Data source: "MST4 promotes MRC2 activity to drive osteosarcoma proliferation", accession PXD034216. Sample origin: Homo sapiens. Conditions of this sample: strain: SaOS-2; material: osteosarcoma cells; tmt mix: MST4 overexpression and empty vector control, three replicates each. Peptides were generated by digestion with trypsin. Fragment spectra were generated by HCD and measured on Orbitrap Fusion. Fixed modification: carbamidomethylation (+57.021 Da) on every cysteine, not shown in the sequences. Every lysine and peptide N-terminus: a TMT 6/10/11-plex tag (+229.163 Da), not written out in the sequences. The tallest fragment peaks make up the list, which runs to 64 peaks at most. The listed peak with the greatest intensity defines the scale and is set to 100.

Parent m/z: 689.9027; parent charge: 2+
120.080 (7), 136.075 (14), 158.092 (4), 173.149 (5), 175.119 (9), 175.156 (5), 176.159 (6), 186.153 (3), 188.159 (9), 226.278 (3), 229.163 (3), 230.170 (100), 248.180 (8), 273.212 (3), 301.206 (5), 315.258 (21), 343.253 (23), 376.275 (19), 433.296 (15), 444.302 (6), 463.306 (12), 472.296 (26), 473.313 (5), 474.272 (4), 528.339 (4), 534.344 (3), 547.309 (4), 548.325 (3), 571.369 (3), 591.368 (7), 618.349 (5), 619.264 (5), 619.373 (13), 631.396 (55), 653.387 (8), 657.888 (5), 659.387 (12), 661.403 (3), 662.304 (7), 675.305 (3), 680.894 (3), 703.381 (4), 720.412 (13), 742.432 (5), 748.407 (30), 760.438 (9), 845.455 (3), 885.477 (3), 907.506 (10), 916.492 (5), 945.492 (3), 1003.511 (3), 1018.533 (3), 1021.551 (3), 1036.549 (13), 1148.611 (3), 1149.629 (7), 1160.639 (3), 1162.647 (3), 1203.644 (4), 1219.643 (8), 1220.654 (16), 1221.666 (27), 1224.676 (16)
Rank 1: IEFEPASK
Probability: 99%
Modified residues: only the fixed ones | Molecular formula: C58[13C]8H105N11[15N]2O18 | Calculated monoisotopic mass: 1377.7910 Da | Source protein: Ubiquitin carboxyl-terminal hydrolase 36 (USP36, Q9P275) | Residues: 40-47 | Taxon: Homo sapiens | Neutral mass: 1377.791 Da | Order not fixed by the main ion series: none
Assigned peaks: imm. F = 120.080, tag ion = 230.170, a1 = 315.258, b1 = 343.253, y1 = 376.275, a2 = 444.302, y2 = 463.306, b2 = 472.296, y3 = 534.344, a3 = 591.368, y4 = 631.396, parent-H2O++ = 680.894, a4 = 720.412, y5-H2O = 742.432, b4 = 748.407, y5 = 760.438, b5 = 845.455, y6 = 907.506, b6 = 916.492, y7-H2O = 1018.533, y7 = 1036.549